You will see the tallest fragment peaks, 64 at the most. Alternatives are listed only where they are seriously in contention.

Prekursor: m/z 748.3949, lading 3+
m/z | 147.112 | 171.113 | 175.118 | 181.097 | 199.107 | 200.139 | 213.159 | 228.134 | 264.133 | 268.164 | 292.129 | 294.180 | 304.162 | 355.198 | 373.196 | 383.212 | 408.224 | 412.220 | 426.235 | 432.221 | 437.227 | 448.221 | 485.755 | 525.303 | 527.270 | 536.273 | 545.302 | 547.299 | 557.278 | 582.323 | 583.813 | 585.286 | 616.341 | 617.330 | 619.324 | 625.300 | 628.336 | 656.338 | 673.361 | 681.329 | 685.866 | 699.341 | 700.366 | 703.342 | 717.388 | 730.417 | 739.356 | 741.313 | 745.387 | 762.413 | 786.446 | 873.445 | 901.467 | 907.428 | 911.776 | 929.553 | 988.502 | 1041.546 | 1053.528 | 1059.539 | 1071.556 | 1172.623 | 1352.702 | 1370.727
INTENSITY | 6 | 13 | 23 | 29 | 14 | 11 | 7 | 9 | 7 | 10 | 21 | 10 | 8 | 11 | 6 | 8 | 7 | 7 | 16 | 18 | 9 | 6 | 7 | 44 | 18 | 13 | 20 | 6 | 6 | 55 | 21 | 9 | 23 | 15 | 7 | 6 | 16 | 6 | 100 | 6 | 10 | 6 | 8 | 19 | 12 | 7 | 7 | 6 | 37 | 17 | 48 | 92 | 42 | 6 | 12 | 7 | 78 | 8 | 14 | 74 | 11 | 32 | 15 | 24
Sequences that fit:
1) [+57.0215]-IPSAVGYQPTLASDLGALQER (prob. 0.90)
PTMs: carbamidomethylation on the N-terminus
Monoisotopic mass: 2242.1594 Da
Bonds covered: 19 of 20
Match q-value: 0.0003
Order taken from the database: P9-T10
Annotated peaks: y6 (673.361), b8 (873.445), y9 (988.502), y10 (1059.539), b6 (582.323), y7 (786.446), b5 (525.303), y8 (901.467), b7 (745.387), y11 (1172.623), internal PT-H2O (181.097), y13 (1370.727), y5 (616.341), y1 (175.118), internal YQ (292.129), y4 (545.302), y3 (432.221), y12-H2O++ (628.336), b4 (426.235), y13-H2O (1352.702), internal PT (199.107), b10-H2O (1053.528), b1 (171.113), a7 (717.388), b3 (355.198), b10 (1071.556), b2 (268.164), y13++ (685.866), internal PTLASD (585.286), internal AVG (228.134), y2 (304.162), b4-H2O (408.224), internal YQ-CO (264.133), y9-H2O++ (485.755), internal PSAVG (412.220), y6-NH3 (656.338), internal VGYQ (448.221)

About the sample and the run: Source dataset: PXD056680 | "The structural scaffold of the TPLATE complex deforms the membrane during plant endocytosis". The analysed material came from Arabidopsis thaliana. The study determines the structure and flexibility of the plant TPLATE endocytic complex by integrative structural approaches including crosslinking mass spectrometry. Proteins were subjected to digestion with trypsin.